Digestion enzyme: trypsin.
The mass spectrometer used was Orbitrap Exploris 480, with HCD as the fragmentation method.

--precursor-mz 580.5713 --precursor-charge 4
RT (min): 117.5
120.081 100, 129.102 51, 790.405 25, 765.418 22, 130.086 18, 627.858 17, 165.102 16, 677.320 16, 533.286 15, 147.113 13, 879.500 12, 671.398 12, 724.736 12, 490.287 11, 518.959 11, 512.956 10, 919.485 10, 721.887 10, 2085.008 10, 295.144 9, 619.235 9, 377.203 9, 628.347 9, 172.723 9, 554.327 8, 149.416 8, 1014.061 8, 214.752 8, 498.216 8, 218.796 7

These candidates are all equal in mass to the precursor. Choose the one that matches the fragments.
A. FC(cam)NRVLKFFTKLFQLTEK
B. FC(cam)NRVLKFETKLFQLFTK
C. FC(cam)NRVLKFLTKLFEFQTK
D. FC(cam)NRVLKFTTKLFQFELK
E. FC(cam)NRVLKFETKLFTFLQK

FC(cam)NRVLKFFTKLFQLTEK, option A. Match counts for b and y ions: 12 for A, 8 for B, 7 for C, 7 for D and 8 for E.

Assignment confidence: 99%
Interpreted peaks:
* 147.11 = y1
* 377.20 = y3
* 490.29 = y4
* 765.42 = y6
* 554.33 = y9^2+
* 627.86 = y10^2+
* 671.40 = y16^3+
* 724.74 = y17^3+
* 677.32 = b5
* 790.41 = b6
* 533.29 = b8^2+
* 518.96 = b12^3+
* 129.10 = y1-18
* 130.09 = y1-17
* 1014.06 = b16-17^2+
* 295.14 = FF internal
* 120.08 = imm. F